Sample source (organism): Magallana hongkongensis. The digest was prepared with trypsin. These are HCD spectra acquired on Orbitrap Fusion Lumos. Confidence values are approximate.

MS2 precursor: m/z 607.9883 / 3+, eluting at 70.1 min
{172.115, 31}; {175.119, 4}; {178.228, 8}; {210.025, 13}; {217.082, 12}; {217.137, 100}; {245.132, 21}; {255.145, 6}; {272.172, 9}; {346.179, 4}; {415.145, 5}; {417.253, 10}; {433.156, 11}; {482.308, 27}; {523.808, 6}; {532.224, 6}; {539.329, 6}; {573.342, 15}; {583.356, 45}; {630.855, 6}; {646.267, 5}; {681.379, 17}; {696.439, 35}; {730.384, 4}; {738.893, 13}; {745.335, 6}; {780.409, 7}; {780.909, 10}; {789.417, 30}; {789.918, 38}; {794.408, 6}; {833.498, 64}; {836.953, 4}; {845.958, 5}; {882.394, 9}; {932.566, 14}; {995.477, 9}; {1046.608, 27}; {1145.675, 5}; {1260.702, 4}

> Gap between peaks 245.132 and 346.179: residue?
Between the peaks lies a gap of 101.047, matching threonine (T), for which the residue mass is 101.048.

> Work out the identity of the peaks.
175.12 y1
272.17 y2
482.31 y4
583.36 y5
696.44 y6
833.50 y7
417.25 y7^2+
932.57 y8
1046.61 y9
523.81 y9^2+
1145.68 y10
573.34 y10^2+
1260.70 y11
630.86 y11^2+
681.38 y12^2+
738.89 y13^2+
789.42 y14^2+
845.96 y15^2+
245.13 b2
346.18 b3
255.15 y2-NH3
730.38 y13-NH3^2+
780.41 y14-H2O^2+
780.91 y14-NH3^2+
836.95 y15-H2O^2+
217.14 a2
217.08 TN(deam) internal
433.16 TN(deam)TD internal
789.92 y14^2+ isotope

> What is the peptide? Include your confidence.
MLTN(deam)TDVNVHITPLPR
P(correct): 0.99

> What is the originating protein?
EF-hand domain-containing protein (A0A8W8KF19, Magallana gigas), residues 78 to 93 (shared; other genes: 1).